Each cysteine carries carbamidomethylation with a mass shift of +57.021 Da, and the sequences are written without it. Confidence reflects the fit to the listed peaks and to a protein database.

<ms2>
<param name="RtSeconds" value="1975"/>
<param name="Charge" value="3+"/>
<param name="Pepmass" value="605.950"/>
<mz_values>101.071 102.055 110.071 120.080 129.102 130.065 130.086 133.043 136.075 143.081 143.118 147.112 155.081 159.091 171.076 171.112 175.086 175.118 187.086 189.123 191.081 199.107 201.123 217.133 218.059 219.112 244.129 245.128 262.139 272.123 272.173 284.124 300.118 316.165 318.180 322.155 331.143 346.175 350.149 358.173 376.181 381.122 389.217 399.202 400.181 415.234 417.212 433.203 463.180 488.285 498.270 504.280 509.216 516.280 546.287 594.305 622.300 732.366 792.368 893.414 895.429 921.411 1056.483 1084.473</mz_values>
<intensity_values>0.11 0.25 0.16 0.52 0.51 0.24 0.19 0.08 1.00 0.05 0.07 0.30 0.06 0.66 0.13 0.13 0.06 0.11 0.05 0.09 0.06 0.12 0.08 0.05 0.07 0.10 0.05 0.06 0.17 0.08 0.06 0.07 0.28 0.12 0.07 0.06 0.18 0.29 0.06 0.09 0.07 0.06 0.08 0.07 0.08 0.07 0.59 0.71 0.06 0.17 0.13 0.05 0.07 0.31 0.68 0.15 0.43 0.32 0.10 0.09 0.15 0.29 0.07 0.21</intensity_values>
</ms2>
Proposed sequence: KYCGLP(+15.99)GEYWLGNDK
Probability: 75%
Not ruled out: none of these [25%]
Observed mass: 1814.828 Da
Annotated peaks: 147.112 y1; 262.139 y2; 376.181 y3; 433.203 y4; 546.287 y5; 732.366 y6; 895.429 y7; 509.216 b4; 622.300 b5; 792.368 b7; 921.411 b8; 1084.473 b9; 129.102 y1-H2O; 130.086 y1-NH3; 244.129 y2-H2O; 358.173 y3-H2O; 594.305 a5; 893.414 a8; 1056.483 a9; 143.081 internal P(+15.99)G-CO; 143.118 internal GL-CO; 171.076 internal P(+15.99)G; 171.112 internal GL; 218.059 internal CG; 300.118 internal P(+15.99)GE; 322.155 internal YW-CO; 331.143 internal CGL; 350.149 internal YW; 381.122 internal YCG; 400.181 internal LGND; 463.180 internal P(+15.99)GEY; 102.055 imm(E); 133.043 imm(C(cam)); 136.075 imm(Y); 159.091 imm(W)

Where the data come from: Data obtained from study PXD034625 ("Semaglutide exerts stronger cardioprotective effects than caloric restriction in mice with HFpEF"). organism=Mus musculus. Recorded for this sample: material: blood plasma. The sample was digested using trypsin. Peptides were fragmented with HCD.